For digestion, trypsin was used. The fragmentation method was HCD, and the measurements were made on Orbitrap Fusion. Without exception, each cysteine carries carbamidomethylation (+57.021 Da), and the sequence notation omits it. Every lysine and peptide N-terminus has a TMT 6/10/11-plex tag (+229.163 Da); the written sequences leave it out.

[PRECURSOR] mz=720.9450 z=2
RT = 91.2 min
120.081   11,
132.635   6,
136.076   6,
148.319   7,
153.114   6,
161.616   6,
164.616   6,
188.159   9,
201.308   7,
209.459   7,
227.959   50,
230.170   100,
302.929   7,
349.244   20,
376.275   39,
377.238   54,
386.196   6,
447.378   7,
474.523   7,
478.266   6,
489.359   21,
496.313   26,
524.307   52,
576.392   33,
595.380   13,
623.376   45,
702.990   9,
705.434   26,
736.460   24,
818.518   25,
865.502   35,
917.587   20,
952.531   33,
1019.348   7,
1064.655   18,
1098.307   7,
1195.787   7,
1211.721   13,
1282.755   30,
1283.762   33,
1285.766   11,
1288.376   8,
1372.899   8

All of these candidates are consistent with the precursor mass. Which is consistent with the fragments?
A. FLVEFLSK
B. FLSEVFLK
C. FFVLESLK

Best fit: C

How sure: very high, 99%
Assignments:
* 376.275 = y1+
* 489.359 = y2+
* 576.392 = y3+
* 705.434 = y4+
* 818.518 = y5+
* 917.587 = y6+
* 1064.655 = y7+
* 377.238 = b1+
* 524.307 = b2+
* 623.376 = b3+
* 736.460 = b4+
* 865.502 = b5+
* 952.531 = b6+
* 349.244 = a1+
* 496.313 = a2+
* 595.380 = a3+
* 120.081 = immonium F
* 230.170 = whole tag